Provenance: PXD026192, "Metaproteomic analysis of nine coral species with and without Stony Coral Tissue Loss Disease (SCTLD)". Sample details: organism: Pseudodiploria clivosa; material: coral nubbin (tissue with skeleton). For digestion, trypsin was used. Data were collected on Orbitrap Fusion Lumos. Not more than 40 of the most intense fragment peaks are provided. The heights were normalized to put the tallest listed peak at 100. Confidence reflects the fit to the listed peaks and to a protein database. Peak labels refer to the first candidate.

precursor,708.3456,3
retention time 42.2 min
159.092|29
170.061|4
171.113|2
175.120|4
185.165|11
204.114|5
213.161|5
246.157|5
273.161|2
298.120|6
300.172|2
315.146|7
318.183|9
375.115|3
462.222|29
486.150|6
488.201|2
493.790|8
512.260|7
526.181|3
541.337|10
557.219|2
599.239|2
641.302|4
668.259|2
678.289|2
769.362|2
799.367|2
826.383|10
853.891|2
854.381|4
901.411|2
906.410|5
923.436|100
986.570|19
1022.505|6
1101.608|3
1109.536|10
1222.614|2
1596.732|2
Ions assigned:
175.120	y1
246.157	y2
512.260	y4
641.302	y5
769.362	y6
826.383	y7
923.436	y8
462.222	y8(2+)
1022.505	y9
1109.536	y10
1222.614	y11
1596.732	y15
213.161	b2
901.411	b8
906.410	y8-NH3
853.891	y16-H2O(2+)
854.381	y16-NH3(2+)
185.165	a2
300.172	internal LW
315.146	internal WQ
375.115	internal GSDD
678.289	internal PGQEHE
159.092	imm(W)
Best match: VLWQGSDDLSVPGQEHEAR
Certainty: 99%
Other possibilities: none close
Molecular formula: C91H139N27O32 | Precursor error: +3.3 ppm | Explained intensity: 74% | Bonds covered: 12 of 18 | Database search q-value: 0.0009 | Neutral mass: 2122.015 Da | Residues whose order the peaks leave open: V1-L2, W3-Q4, G5-D8, H16-E17